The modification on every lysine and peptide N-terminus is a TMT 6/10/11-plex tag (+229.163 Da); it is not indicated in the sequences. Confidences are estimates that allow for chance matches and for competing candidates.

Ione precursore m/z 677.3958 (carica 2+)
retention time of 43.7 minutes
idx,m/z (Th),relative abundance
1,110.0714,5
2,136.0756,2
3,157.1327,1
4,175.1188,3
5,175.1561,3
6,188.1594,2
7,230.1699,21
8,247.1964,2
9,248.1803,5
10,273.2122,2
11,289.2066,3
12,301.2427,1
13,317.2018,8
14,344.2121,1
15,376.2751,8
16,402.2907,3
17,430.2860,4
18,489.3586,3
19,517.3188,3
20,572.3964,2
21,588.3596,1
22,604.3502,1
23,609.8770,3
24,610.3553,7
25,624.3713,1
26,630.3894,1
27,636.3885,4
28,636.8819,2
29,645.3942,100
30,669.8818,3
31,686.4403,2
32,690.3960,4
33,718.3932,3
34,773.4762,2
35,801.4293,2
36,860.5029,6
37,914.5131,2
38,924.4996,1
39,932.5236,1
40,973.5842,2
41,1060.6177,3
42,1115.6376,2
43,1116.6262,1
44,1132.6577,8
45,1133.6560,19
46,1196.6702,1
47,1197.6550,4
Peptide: SISSNM[Oxidation]LK
Match probability: 0.99
Close rivals: none in contention
Formula: C52[13C]8H106N12[15N]2O18S
Precursor error: +2.3 ppm
Intensity explained: 68%
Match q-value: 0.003
Protein: Bromodomain protein, putative (PF3D7_0110500, Q8I240)
Location: 976-983
Species: Plasmodium falciparum
Termini: one end was not made by the enzyme
Order not shown by the fragments: none
Peak assignments:
cleaved tag	230.1699
a1	289.2066
b1	317.2018
y1	376.2751
a2	402.2907
b2	430.2860
y2	489.3586
b3	517.3188
y3-64	572.3964
b4	604.3502
y3	636.3885
p-64^2+	645.3942
y4-64	686.4403
a5	690.3960
b5	718.3932
y5-64	773.4762
b6-64	801.4293
y6-64	860.5029
b7-64	914.5131
y6	924.4996
y7-64	973.5842

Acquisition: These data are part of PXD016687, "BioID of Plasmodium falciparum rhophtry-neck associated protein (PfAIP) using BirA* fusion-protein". Sample: Plasmodium falciparum. The sample: material: schizont-infected erythrocytes; genotype: PfAIP-2xFKBP-GFP with mCherry-FRB-BirA* ligase; extract: streptavidin enrichment of biotinylated proteins; method: TMT labelling, nanoLC-MS/MS Q Exactive Plus, positive DDA; mixed samples: rapalog-treated and untreated. The digest was prepared with trypsin.